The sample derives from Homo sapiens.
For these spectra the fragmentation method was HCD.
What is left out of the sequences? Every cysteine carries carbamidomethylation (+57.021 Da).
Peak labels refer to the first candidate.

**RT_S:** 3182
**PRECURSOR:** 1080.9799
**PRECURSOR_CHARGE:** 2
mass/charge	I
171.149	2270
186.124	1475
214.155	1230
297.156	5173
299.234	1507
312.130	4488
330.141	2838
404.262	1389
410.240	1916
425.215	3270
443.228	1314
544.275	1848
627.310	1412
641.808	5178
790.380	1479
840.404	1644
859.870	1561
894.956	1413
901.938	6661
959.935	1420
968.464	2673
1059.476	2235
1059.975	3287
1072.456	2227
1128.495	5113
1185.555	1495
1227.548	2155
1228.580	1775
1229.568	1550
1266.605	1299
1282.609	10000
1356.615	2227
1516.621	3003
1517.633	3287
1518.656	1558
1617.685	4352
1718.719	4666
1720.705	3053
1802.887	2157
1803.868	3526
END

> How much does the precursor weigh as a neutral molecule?
2159.945 Da, which is the difference m/z − 1.00728 multiplied by 2.

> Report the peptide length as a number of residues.
It contains 18 residues.

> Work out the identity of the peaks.
| m/z | ion |
|---|---|
| 312.13 | b3-H2O |
| 330.14 | b3 |
| 404.26 | y3 |
| 425.22 | b4-H2O |
| 443.23 | b4 |
| 544.28 | b5 |
| 627.31 | b6-H2O |
| 840.40 | y6 |
| 859.87 | y14²⁺ |
| 959.94 | y16²⁺ |
| 968.46 | y8 |
| 1072.46 | prec-NH3²⁺ |
| 1128.50 | y9 |
| 1227.55 | y10 |
| 1356.62 | y11 |
| 1516.62 | y12 |
| 1517.63 | y12+i |
| 1617.69 | y13 |
| 1718.72 | y14 |

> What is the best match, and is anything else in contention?
1) [Carbamyl]-AQSLTTCEVCGACFETRK (prob. 99%)

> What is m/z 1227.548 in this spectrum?
It is y10 at m/z 1227.548: the last 10 residues (VCGACFETRK), charge 1+.

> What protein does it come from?
Protein Wiz (WIZ, O95785), residues 866 to 883.

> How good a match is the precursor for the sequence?
The m/z calculates to 1080.9772, so the error is +2.5 ppm.